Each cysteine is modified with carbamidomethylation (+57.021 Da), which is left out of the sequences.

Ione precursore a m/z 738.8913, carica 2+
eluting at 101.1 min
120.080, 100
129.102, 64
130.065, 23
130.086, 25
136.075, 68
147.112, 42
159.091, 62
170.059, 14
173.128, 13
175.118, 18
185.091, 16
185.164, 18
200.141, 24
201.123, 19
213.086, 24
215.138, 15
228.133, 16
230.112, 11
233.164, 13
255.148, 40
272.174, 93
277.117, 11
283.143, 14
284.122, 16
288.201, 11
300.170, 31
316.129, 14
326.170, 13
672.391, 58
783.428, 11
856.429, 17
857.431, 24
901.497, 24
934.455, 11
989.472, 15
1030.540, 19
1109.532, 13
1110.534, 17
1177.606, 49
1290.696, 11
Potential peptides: {"WLFETQPLDSIK": 0.99}
Chemical formula: C70H105N15O20; Precursor mass error: +1.4 ppm; Backbone bonds with an ion: 6 of 11; Protein match: Xin actin-binding repeat-containing protein 2 (Xirp2, Q4U4S6); Position in protein: 829-840; Residues the ladder does not order: T5-Q6, P7-I11
Labelled peaks:
120.080, 100 <immonium F>
129.102, 64 <y1-H2O>
130.065, 23 <none>
130.086, 25 <y1-NH3>
136.075, 68 <none>
147.112, 42 <y1>
159.091, 62 <immonium W>
170.059, 14 <none>
173.128, 13 <int SI-CO>
175.118, 18 <none>
185.091, 16 <none>
185.164, 18 <none>
200.141, 24 <none>
201.123, 19 <int SI>
213.086, 24 <none>
215.138, 15 <none>
228.133, 16 <none>
230.112, 11 <int TQ>
233.164, 13 <none>
255.148, 40 <none>
272.174, 93 <a2>
277.117, 11 <int FE>
283.143, 14 <none>
284.122, 16 <none>
288.201, 11 <none>
300.170, 31 <b2>
316.129, 14 <none>
326.170, 13 <int PLD>
672.391, 58 <y6>
783.428, 11 <y7-NH3>
856.429, 17 <none>
857.431, 24 <none>
901.497, 24 <y8>
934.455, 11 <none>
989.472, 15 <none>
1030.540, 19 <y9>
1109.532, 13 <none>
1110.534, 17 <none>
1177.606, 49 <y10>
1290.696, 11 <y11>

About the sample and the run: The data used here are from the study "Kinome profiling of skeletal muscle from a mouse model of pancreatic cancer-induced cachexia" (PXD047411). Derived from Mus musculus. The study examines how pancreatic cancer-induced cachexia changes the active kinome of skeletal muscle. Mice received orthotopic pancreatic cancer cells or a sham surgery. Quadriceps muscle was collected when tumour-bearing mice showed cachexia and was profiled by kinase inhibitor bead enrichment and LC-MS/MS. Recorded for this sample: strain: C57BL/6J; material: quadriceps muscle; extract: multiplexed kinase inhibitor bead enrichment. The proteins underwent trypsin digestion. Instrument and fragmentation method: Q Exactive HF, HCD.